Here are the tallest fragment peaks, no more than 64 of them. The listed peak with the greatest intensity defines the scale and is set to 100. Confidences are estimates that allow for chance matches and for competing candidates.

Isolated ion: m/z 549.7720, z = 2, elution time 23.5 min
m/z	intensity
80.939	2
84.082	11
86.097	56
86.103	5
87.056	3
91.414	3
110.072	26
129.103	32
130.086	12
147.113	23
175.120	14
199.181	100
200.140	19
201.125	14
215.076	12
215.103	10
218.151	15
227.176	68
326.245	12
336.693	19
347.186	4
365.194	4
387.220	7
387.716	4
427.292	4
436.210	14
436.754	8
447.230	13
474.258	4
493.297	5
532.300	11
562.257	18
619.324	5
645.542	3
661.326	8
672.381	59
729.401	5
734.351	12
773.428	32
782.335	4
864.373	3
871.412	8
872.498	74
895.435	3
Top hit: NLHDGMNVAK
Confidence: confident
Modifications: none
Elemental formula: C45H75N15O15S
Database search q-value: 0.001
Protein match: T-complex protein 1 subunit gamma (PF3D7_1229500, Q8I5C4)
Position in protein: 392-401
Residues whose order the peaks leave open: N1-L2, G5-V8
Labelled peaks: imm(L/I) (86.097), y1-H2O (129.103), imm(H) (110.072), y1 (147.113), a2 (200.140), y2 (218.151), y8++ (436.210), y2-NH3 (201.125), y1-NH3 (130.086), y7 (734.351), imm(K-NH3) (84.082), y8 (871.412), y6 (619.324), b3-H2O (347.186), b3 (365.194), b8-NH3 (864.373), a1 (87.056)

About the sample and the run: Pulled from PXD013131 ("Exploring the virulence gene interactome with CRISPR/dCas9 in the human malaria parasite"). Origin (species): Plasmodium falciparum 3D7. The sample: strain: 3D7. Digestion of the proteins employed trypsin. How were the spectra acquired? On Q Exactive HF-X, using HCD.